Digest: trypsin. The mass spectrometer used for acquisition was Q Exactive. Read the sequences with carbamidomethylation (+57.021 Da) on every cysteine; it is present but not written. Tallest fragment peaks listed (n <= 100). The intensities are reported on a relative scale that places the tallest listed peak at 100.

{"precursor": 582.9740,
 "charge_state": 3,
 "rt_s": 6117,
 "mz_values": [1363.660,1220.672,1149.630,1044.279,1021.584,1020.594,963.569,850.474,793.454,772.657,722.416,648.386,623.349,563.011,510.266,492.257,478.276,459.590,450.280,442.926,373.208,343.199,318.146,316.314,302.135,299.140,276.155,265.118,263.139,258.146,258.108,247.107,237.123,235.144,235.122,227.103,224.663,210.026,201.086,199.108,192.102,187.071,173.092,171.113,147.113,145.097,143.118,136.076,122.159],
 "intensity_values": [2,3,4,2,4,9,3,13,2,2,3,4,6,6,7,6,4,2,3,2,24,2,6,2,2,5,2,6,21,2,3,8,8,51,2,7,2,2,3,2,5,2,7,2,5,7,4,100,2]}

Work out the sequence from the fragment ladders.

Converting the precursor at m/z 582.9740 (3+) to neutral mass gives 1745.900 Da.

With water plus a proton (19.018) as the starting point, the y ladder from the C-terminus reads:
y1 147.113: +128.095 = K
y2 276.155: +129.042 = E
y3 373.208: +97.053 = P
y4 510.266: +137.058 = H
y5 623.349: +113.083 = L/I
y6 722.416: +99.067 = V
y7 793.454: +71.038 = A
y8 850.474: +57.020 = G
y9 963.569: +113.095 = L/I
y10 1020.594: +57.025 = G
y11 1149.630: +129.036 = E
y12 1220.672: +71.042 = A
Last y ion to MH+: 526.24 = residues left unassigned

These singly charged ions give only part of the sequence: [gap 526.24]AEGLGAVLHPEK. Read L as L or I.

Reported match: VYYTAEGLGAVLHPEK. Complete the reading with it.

526.24 = VYYT (calculated 526.243)
The whole peptide comes to 1745.899 Da, against 1745.900 measured.

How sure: almost certain
Peak labels:
147.113	y1
276.155	y2
373.208	y3
510.266	y4
623.349	y5
722.416	y6
793.454	y7
850.474	y8
963.569	y9
1020.594	y10
1149.630	y11
1220.672	y12
263.139	b2
258.146	y2-H2O
492.257	y4-H2O
235.144	a2
143.118	int GL-CO
145.097	int TA-CO
171.113	int GL
173.092	int TA
187.071	int EG
199.108	int PE-CO
201.086	int AE
227.103	int PE
237.123	int YT-CO
247.107	int YT-H2O
258.108	int AEG
265.118	int YT
302.135	int TAE
136.076	Y immonium